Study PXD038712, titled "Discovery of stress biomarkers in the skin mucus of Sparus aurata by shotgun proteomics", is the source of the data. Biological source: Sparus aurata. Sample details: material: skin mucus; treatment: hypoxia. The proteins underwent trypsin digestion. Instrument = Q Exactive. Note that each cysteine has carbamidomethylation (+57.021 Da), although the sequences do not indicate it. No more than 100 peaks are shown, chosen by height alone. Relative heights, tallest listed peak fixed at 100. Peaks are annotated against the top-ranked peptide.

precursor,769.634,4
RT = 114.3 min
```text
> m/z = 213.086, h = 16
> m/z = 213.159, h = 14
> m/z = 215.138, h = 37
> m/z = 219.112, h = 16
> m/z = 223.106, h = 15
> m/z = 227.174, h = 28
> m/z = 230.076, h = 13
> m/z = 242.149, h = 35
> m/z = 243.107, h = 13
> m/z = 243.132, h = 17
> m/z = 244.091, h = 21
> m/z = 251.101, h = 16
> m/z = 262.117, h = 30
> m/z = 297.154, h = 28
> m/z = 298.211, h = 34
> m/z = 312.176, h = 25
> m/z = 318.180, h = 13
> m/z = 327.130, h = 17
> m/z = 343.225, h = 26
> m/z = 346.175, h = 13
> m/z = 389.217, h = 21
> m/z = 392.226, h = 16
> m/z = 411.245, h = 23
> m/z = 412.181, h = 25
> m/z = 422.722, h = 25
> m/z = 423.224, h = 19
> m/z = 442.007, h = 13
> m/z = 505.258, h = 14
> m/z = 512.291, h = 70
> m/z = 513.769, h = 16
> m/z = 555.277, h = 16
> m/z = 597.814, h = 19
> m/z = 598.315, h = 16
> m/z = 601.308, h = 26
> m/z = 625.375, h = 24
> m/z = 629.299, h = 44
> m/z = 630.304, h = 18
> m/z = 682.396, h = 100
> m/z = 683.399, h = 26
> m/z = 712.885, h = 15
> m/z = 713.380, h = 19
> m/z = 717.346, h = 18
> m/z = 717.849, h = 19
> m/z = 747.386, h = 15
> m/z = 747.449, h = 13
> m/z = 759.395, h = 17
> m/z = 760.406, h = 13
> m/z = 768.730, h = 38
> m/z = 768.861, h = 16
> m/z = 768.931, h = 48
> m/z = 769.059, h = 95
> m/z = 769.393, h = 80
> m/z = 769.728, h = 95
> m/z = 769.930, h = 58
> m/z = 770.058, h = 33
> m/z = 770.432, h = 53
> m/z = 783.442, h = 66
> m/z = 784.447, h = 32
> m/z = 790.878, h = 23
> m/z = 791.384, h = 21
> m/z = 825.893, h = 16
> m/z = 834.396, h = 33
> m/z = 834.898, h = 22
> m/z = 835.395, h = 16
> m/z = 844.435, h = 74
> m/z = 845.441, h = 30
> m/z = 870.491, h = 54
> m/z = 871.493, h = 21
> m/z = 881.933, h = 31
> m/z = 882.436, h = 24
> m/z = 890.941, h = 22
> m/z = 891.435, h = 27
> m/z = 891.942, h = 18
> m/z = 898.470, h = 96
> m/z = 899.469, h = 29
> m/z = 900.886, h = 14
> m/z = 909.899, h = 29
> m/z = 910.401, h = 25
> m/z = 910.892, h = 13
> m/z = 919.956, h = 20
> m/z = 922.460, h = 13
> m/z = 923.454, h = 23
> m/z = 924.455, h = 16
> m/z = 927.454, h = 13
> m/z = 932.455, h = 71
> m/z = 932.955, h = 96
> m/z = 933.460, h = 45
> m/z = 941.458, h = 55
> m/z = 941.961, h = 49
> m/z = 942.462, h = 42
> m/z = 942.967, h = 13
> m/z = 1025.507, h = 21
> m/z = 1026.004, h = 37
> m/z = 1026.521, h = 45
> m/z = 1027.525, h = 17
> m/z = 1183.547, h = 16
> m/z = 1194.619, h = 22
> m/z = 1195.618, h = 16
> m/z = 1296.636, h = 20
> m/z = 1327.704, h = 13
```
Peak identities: 312.18 is y2 +HR; 411.25 is y3 +V; 512.29 is y4 +T; 625.38 is y5 +L; 682.40 is y6 +G; 783.44 is y7 +T; 392.23 is y7 2+; 898.47 is y8 +D; 1026.52 is y9 +Q; 513.77 is y9 2+; 1194.62 is y11 +PA; 597.81 is y11 2+; 251.10 is b2 +YS; 629.30 is b6; 1183.55 is b11; 1296.64 is b12 +L; 717.35 is b13 2+ +H; 790.88 is b14 2+ +F; 834.40 is b15 2+ +S; 890.94 is b16 2+ +L; 1025.51 is b19 2+ +TPA; 505.26 is y9-NH3 2+; 346.18 is b3-H2O; 881.93 is b16-H2O 2+; 932.46 is b17-H2O 2+; 932.96 is b17-NH3 2+; 223.11 is a2; 601.31 is a6; 215.14 is internal LT; 242.15 is internal QL; 243.11 is internal QN; 244.09 is internal QD; 297.15 is internal PAQ; 412.18 is internal PAQD; 598.32 is y11 2+ 13C; 630.30 is b6 13C; 683.40 is y6 13C; 717.85 is b13 2+ 13C; 784.45 is y7 13C; 791.38 is b14 2+ 13C; 834.90 is b15 2+ 13C; 835.40 is b15 2+ 13C2; 882.44 is b16-H2O 2+ 13C; 891.44 is b16 2+ 13C; 891.94 is b16 2+ 13C2; 899.47 is y8 13C; 933.46 is b17-NH3 2+ 13C; 1026.00 is b19 2+ 13C; 1027.53 is y9 13C; 1195.62 is y11 13C
Match: YSLAGHPSQNQLHFSLTPAQDTGLTVHR 90%
Monoisotopic mass: 3074.5322 Da | Matched intensity: 51% | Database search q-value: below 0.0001 | Residues whose order the peaks leave open: Y1-S2, L3-H6, P7-Q11, P18-A19, H27-R28